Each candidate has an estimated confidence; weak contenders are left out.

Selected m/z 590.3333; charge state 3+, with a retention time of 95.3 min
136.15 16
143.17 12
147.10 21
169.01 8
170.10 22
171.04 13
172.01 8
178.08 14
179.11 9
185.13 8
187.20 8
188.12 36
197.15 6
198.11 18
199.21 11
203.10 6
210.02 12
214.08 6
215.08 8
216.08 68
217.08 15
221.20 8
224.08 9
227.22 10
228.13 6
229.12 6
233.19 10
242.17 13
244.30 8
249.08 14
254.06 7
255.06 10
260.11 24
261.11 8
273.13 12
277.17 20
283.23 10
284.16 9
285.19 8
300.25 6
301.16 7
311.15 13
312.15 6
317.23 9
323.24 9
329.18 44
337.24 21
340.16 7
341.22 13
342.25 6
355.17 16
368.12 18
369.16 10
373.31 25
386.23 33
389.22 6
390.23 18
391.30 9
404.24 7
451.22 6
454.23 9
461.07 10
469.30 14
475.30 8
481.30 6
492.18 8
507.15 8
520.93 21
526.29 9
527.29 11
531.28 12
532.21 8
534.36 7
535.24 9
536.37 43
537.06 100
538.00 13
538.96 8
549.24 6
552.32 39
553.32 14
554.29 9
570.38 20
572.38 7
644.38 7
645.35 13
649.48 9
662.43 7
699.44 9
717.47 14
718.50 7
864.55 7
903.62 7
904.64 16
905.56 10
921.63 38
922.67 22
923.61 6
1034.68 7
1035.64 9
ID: [+57.0215]-SAIGTTFLGNTIYLLK
Estimated confidence: 0.70
Peak identities:
Imm-Y 136.15
y1 147.10
y3^2+ 187.20
a2 188.12
b2-18 198.11
b2 216.08
y2-18 242.17
y2 260.11
a3 301.16
b3-18 311.15
b3 329.18
y3 373.31
b4 386.23
b5-18 469.30
y4 536.37
y5 649.48
y7 864.55
y8 921.63
y8 13C 922.67
y9 1034.68

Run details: The proteins were cleaved with trypsin. Fragmentation technique: HCD. Low-resolution MS/MS; allow 0.5 m/z on fragment masses.